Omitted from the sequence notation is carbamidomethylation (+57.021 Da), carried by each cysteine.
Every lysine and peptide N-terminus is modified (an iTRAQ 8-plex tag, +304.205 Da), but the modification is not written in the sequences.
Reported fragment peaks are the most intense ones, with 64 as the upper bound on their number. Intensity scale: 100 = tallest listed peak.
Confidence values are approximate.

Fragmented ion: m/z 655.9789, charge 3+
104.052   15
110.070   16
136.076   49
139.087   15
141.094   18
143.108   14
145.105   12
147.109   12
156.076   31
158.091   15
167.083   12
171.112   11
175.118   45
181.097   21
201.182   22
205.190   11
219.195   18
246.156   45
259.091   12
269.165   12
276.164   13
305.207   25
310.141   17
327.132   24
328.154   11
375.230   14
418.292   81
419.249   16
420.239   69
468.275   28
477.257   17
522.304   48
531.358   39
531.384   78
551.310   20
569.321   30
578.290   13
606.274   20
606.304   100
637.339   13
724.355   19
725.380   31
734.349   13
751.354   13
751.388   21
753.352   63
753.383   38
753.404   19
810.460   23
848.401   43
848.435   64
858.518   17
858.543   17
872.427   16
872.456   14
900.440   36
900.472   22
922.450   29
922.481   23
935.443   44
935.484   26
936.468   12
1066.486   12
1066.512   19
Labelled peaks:
M immonium	104.052
Y immonium	136.076
y1-NH3	158.091
y1	175.118
y3	375.230
b1	420.239
b2	477.257
b3	606.304
y6	753.352
Likeliest peptide: DGESGRSGYCAM(ox)ISR - high, 90%
Elemental formula: C71[13C]7H128N25[15N]O29S2; Calculated mass: 1964.8987 Da; Precursor error: +8.2 ppm; Matched intensity: 23%; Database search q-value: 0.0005; Protein match: Complex I intermediate-associated protein 30, mitochondrial (NDUFAF1, A0ABI7Y0E2); Taxon: Felis catus

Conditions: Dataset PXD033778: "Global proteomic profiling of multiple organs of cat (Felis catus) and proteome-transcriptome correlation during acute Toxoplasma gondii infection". Material from Felis catus was analysed. Conditions of this sample: time: 7 days post-infection. The sample was digested using trypsin. Data acquired on TripleTOF 5600.